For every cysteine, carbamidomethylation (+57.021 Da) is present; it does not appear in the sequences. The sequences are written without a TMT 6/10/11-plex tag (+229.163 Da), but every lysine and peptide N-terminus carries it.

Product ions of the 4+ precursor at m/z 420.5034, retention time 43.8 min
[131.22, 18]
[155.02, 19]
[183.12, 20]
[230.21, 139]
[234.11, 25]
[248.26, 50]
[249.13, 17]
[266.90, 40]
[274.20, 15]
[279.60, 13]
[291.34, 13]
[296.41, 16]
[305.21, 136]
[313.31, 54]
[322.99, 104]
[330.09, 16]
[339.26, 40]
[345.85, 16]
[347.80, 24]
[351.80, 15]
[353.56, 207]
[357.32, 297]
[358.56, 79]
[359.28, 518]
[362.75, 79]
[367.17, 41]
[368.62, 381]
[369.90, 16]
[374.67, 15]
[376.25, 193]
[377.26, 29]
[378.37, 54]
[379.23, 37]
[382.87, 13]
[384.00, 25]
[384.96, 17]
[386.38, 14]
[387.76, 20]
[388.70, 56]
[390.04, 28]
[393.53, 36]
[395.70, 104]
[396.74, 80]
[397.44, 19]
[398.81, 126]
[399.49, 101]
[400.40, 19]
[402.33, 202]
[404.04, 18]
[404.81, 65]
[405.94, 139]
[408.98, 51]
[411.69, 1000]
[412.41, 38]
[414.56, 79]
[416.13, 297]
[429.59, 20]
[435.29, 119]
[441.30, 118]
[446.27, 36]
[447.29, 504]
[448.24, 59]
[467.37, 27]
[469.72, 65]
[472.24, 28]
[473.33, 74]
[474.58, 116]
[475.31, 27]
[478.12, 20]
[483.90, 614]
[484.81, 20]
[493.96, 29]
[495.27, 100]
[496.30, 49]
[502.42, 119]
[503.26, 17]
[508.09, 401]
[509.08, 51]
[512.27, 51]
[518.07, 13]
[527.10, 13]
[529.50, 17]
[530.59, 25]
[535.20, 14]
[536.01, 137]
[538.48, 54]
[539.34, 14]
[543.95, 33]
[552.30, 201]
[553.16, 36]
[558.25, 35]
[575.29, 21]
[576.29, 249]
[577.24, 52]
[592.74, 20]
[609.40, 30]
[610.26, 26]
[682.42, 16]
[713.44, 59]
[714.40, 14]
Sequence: QHNKHEAK
Match probability: 99%
Also possible: none close
Monoisotopic mass: 1677.9883 Da
Explained intensity: 52%
Protein's organism: Rattus norvegicus
Assignments: 305.21 = b3++; 322.99 = b4+++; 357.32 = y4++; 368.62 = b5+++; 376.25 = y1; 377.26 = y1 13C; 395.70 = y6+++; 411.69 = b6+++; 416.13 = precursor-H2O++++; 441.30 = y7+++; 447.29 = y2; 448.24 = y2 13C; 483.90 = b4++; 495.27 = b2; 536.01 = y5++; 552.30 = b5++; 576.29 = y3; 577.24 = y3 13C; 609.40 = b3; 713.44 = y4; 714.40 = y4 13C

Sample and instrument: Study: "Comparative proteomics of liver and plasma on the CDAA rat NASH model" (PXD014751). The sample comes from Rattus norvegicus. Recorded for this sample: strain: Han Wistar (RjHan:WI); time: 12 weeks on diet; diet: CDAA and CSAA animals mixed in one TMT plex. Proteins were digested with trypsin. The fragmentation method was CID, and the measurements were made on Orbitrap Fusion Lumos. Expect fragment mass errors of up to 0.5 m/z.